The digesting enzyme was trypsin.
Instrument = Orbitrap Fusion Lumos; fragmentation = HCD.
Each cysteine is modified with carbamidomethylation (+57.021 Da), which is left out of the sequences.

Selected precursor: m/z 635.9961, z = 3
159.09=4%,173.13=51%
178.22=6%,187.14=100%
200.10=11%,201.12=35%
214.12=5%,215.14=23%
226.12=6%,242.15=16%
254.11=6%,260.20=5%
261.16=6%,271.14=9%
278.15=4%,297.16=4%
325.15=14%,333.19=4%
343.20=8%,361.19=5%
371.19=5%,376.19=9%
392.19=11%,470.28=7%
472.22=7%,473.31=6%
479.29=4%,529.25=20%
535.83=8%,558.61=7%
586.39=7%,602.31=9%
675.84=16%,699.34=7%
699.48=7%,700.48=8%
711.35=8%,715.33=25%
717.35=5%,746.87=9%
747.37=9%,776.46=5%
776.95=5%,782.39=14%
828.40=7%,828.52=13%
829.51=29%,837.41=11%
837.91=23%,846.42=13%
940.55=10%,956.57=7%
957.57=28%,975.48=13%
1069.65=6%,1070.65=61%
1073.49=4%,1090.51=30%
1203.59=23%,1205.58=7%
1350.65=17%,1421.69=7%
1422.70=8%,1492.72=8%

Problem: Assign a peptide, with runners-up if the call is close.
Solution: TLQAAAFLDFLWHNMK (very strong, 99%)

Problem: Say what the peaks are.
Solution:
278.15  y2
392.19  y3
529.25  y4
715.33  y5
975.48  y7
1090.51  y8
1203.59  y9
602.31  y9^2+
1350.65  y10
675.84  y10^2+
1421.69  y11
711.35  y11^2+
1492.72  y12
746.87  y12^2+
782.39  y13^2+
846.42  y14^2+
215.14  b2
343.20  b3
1073.49  y8-NH3
837.41  y14-H2O^2+
837.91  y14-NH3^2+
187.14  a2
200.10  internal-QA
214.12  internal-AAA
242.15  internal-LQ
261.16  internal-FL
271.14  internal-QAA
361.19  internal-AAAF
376.19  internal-FLD
159.09  Imm-W
747.37  y12^2+ iso1
1422.70  y11 iso1

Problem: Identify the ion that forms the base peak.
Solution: m/z 187.14: a2, the first 2 residues (TL), charge 1+, minus CO.

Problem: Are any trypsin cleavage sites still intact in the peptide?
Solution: Zero missed sites.

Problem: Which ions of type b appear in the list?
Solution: b2 and b3.